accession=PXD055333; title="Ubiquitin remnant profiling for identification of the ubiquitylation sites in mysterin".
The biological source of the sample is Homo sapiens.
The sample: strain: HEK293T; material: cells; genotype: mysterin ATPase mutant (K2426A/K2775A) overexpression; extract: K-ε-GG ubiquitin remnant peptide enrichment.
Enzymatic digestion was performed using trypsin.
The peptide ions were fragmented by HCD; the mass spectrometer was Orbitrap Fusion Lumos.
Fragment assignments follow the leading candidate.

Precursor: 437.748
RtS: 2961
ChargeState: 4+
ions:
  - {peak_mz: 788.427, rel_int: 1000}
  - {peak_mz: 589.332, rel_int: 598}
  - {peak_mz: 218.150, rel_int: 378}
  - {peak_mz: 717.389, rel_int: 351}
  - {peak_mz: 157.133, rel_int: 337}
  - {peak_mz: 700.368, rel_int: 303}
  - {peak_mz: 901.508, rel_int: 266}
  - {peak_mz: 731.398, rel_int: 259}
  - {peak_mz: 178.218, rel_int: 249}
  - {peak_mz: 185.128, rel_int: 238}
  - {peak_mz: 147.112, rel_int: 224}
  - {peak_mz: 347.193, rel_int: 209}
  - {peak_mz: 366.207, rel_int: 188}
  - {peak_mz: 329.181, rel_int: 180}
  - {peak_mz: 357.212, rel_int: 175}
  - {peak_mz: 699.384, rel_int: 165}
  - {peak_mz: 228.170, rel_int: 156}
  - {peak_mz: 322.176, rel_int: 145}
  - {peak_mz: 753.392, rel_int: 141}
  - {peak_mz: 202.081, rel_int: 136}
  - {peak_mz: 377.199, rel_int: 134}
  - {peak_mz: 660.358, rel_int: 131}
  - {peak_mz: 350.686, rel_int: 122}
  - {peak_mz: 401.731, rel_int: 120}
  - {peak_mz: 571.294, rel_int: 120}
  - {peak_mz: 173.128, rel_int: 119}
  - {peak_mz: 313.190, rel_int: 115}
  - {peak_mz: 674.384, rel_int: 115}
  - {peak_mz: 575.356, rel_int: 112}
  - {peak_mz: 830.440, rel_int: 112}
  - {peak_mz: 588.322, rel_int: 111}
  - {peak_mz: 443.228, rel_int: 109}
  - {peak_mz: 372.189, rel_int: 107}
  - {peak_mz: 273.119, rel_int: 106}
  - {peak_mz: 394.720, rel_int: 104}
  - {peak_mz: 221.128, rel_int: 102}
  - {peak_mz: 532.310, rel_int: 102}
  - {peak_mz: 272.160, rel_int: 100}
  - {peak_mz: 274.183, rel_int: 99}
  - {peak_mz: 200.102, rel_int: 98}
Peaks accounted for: y1 at 147.112; y2 at 218.150; y3 at 347.193; y4 at 589.332; y5 at 717.389; y6 at 788.427; y6++ at 394.720; y7 at 901.508; b2 at 228.170; b5 at 575.356; y3-H2O at 329.181; y5-H2O at 699.384; y5-NH3 at 700.368; y5-NH3++ at 350.686; b8-NH3 at 830.440; int(AL-CO) at 157.133; int(AL) at 185.128; int(AQ) at 200.102; int(NS) at 202.081; int(SAL) at 272.160; int(NSA) at 273.119; int(LAQ) at 313.190; int(K[GG]E) at 372.189; int(K[GG]EA) at 443.228
Rank 1: VKVTFNSALAQK[GG]EAK
Probability correct: 99%
Modified residues: a diglycine remnant of ubiquitin on K12
Elemental formula: C77H130N22O24
Bonds covered: 9 of 14
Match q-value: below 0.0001
Precursor neutral mass: 1746.963 Da
Order not fixed by the main ion series: V1-K2, V3-F5, N6-A8